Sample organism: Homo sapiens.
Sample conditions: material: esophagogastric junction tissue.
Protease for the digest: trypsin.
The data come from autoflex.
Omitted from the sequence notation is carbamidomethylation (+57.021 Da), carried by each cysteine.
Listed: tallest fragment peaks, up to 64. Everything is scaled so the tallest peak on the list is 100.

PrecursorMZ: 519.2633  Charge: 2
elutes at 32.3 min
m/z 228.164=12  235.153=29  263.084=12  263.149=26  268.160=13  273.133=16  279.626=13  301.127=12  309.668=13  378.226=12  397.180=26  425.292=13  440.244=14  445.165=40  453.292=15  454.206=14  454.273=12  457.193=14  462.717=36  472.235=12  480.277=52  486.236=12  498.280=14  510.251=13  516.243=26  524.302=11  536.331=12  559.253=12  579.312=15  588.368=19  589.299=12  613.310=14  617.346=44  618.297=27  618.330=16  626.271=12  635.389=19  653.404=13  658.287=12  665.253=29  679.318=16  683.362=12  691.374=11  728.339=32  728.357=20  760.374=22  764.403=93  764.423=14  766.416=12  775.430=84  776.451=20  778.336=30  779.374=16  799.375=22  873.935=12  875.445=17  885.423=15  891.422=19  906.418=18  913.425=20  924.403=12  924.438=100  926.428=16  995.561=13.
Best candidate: LCFHYGIK (98%)
PTMs: only the fixed ones; Elemental formula: C49H72N12O11S; Monoisotopic mass: 1036.5164 Da; Precursor mass error: -4.2 ppm; Backbone bonds with an ion: 6 of 7; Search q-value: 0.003; From protein: Ubiquitin-like modifier-activating enzyme 7 (UBA7, P41226); Taxon: Homo sapiens; Residues whose order the peaks leave open: Y5-G6
Fragment annotation: y4+ (480.277), y5+ (617.346), y6+ (764.403), y7+ (924.438), y7++ (462.717), b4++ (279.626), b6+ (778.336), b7+ (891.422), y7-NH3++ (454.206), precursor-H2O++ (510.251), internal CFH (445.165)